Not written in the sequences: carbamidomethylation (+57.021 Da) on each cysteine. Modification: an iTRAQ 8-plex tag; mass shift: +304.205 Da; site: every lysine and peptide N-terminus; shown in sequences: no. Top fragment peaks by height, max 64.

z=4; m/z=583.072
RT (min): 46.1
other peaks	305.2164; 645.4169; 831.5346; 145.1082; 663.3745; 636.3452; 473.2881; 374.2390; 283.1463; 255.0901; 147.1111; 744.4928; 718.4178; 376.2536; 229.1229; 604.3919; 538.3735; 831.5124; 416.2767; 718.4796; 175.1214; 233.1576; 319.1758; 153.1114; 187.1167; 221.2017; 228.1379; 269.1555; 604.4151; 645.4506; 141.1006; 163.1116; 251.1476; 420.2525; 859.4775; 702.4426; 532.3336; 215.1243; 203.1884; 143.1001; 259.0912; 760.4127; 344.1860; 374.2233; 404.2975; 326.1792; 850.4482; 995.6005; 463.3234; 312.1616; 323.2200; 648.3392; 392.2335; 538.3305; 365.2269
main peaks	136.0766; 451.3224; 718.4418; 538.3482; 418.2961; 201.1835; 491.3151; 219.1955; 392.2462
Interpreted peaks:
mz,ion
451.3224,y1
538.3482,y2
392.2462,b1
491.3151,b2
604.3919,b3
718.4418,b4
831.5346,b5
463.3234,a2
136.0766,Imm-Y
305.2164,cleaved tag
Putative peptide: SVLNLYFLDSGDYSK (0.90) or SVLNLYFIDSGDYSK (0.10)
PTMs: only the fixed ones; Molecular formula: C93[13C]14H165N23[15N]2O32; Explained intensity: 37%; Precursor neutral mass: 2328.259 Da; Order taken from the database: Y6-Y13

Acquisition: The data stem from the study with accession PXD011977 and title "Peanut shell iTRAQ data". This one is from Arachis hypogaea. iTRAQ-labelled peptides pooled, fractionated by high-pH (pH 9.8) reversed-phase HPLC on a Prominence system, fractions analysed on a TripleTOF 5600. Experimental condition: run type: fraction series; material: shell; extract: high-pH reversed-phase peptide fraction; itraq channels: mixed treatment conditions. The peptides come from proteins digested with trypsin. Analysis was carried out on TripleTOF 5600.